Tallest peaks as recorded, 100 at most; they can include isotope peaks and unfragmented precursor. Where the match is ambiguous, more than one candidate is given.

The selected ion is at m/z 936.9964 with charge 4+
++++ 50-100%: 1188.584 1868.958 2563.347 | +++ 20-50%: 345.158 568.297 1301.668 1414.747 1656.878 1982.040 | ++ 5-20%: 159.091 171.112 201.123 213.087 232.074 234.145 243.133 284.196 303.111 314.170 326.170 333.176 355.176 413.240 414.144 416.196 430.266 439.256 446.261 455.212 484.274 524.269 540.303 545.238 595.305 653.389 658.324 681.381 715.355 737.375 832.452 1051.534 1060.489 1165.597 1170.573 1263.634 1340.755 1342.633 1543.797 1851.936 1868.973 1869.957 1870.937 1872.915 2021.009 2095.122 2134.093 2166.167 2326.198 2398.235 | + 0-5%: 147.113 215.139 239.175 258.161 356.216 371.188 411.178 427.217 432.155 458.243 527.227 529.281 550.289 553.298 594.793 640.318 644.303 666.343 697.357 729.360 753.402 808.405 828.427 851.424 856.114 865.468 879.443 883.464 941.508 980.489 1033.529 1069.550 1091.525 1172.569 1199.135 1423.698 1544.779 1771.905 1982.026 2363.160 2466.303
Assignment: WVAGSTLPAWIPPSELAAANLSVDTTYRPHIPVSK 60%
Matched peaks: 2563.347 y24, 430.266 y4, 1051.534 b10-H2O, 159.091 W immonium, 413.240 y4-NH3, 234.145 y2, 540.303 y9-NH3²⁺, 2466.303 y23, 258.161 a2, 883.464 b9, 147.113 y1, 1069.550 b10

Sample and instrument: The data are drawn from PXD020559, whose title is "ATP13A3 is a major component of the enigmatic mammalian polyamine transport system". The origin of the sample is Cricetulus griseus. The sample: strain: CHO cells; material: cells; extract: membrane fraction. Protease for the digest: trypsin. Spectra were acquired on Q Exactive HF. Note that fragments of known charge are reported as if singly charged.